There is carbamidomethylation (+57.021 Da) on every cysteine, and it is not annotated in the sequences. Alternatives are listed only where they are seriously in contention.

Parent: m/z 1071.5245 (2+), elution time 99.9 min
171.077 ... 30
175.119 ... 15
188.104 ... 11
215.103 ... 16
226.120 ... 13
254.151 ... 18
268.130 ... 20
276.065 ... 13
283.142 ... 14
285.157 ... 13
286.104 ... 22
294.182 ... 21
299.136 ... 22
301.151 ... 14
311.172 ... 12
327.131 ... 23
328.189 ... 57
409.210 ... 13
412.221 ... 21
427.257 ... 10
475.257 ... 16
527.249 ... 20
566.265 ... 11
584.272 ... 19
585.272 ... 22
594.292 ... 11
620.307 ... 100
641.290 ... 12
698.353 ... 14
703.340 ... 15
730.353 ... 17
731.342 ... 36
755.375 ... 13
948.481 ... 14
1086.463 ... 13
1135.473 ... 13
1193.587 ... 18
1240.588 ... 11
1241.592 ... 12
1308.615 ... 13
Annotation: 294.182 [y2 +FK] | 409.210 [y3 +D] | 620.307 [y5 +PN] | 948.481 [y8 +SIQ] | 1193.587 [y11 +GST] | 1308.615 [y12 +D] | 215.103 [b2 +VD] | 328.189 [b3 +L] | 427.257 [b4 +V] | 730.353 [y6-H2O] | 731.342 [y6-NH3] | 226.120 [int(QP)] | 327.131 [int(PND)] | 475.257 [int(DLVF)]
Interpretation: VDLVFLM(+15.99)DGSTSIQPNDFK (prob. 99%)
Mods: oxidation on M7
Order not shown by the fragments: V1-D2, F5-M7, G9-T11, S12-Q14, P15-N16, F18-K19

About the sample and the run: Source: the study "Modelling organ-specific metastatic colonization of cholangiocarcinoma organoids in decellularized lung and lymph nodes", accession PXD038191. Sample: Homo sapiens. Recorded for this sample: material: decellularized lung tissue. The sample was digested using trypsin. Setup: Orbitrap Fusion Lumos, HCD.